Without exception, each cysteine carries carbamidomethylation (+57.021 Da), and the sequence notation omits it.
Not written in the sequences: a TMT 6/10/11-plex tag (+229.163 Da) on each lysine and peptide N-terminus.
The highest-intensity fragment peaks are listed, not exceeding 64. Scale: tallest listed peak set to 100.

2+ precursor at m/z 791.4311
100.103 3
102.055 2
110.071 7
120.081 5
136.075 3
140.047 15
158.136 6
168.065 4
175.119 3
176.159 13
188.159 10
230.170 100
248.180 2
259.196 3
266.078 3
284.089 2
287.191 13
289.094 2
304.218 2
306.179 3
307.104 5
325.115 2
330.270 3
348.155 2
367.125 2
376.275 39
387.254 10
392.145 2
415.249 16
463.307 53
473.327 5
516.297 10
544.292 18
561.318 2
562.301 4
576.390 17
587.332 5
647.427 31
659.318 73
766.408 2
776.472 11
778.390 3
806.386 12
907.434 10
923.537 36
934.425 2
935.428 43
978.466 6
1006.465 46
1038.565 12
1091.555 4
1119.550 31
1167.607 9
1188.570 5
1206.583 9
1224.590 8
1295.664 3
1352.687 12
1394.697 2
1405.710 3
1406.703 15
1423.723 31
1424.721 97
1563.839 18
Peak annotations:
mz,ion
376.275,y1 +K
463.307,y2 +S
576.390,y3 +I
647.427,y4 +A
776.472,y5 +E
923.537,y6 +F
1038.565,y7 +D
1167.607,y8 +E
1295.664,y9 +Q
287.191,b1 +G
415.249,b2 +Q
544.292,b3 +E
659.318,b4 +D
806.386,b5 +F
935.428,b6 +E
1006.465,b7 +A
1119.550,b8 +I
1206.583,b9 +S
1188.570,b9-H2O
259.196,a1
387.254,a2
516.297,a3
778.390,a5
907.434,a6
978.466,a7
1091.555,a8
348.155,int. FEA
392.145,int. EDF
102.055,imm. E
120.081,imm. F
230.170,whole tag
Rank 1: GQEDFEAISK (confident, 99%)
Mods: only the fixed ones
Calculated monoisotopic mass: 1580.8452 Da
Precursor mass error: +1.6 ppm
Matched intensity: 68%
Bonds covered: 9 of 9
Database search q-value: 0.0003
Protein match: Sorting nexin-2 (NEMVEDRAFT_v1g134716, A7SW17)
Location: 332-341
Observed mass: 1580.848 Da

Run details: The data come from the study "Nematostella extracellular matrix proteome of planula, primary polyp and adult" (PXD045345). The analysed material came from Nematostella vectensis. Sample details: material: decellularized mesoglea (extracellular matrix). Protein digestion was performed with trypsin. Data acquired on Q Exactive.